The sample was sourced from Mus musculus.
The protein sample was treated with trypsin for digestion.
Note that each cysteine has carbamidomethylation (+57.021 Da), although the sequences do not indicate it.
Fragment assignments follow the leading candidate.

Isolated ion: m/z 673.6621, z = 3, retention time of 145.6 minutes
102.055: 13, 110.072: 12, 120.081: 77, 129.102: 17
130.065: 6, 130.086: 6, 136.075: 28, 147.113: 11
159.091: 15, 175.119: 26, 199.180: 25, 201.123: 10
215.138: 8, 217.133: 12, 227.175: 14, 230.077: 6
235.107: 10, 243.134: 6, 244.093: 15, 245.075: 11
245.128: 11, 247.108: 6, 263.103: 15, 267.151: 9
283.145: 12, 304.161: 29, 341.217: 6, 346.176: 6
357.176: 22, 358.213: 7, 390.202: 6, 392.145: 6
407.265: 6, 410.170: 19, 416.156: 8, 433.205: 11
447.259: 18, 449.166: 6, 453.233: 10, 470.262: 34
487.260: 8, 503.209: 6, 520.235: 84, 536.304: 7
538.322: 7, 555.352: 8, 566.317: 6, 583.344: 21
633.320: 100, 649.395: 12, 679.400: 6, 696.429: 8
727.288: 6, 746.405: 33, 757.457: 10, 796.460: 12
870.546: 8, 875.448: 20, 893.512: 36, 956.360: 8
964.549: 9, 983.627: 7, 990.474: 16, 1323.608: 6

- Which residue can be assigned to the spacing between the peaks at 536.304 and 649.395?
  The match is leucine or isoleucine (L/I): gap 113.091, residue mass 113.084.

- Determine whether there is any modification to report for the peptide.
  None to report.

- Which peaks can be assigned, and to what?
  147.113  y1
407.265  y3
536.304  y4
649.395  y5
796.460  y6
893.512  y7
447.259  y7^2
964.549  y8
410.170  b3
727.288  b5
956.360  b8
129.102  y1-H2O
130.086  y1-NH3
267.151  a2
230.077  internal GGD
358.213  internal PFI
390.202  internal FIE
416.156  internal WGGD
102.055  imm. E
120.081  imm. F
159.091  imm. W

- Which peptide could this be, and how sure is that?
  FFDMWGGDVAPFIEFLK
Confidence: 98%

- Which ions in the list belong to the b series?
  b3, b5 and b8.

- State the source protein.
  Protein FAM3C (Fam3c, Q91VU0), residues 121 to 137.

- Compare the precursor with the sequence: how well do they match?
  The theoretical m/z is 673.6622, which gives an error of -0.2 ppm.

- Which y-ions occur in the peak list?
  y1, y3, y4, y5, y6, y7 and y8.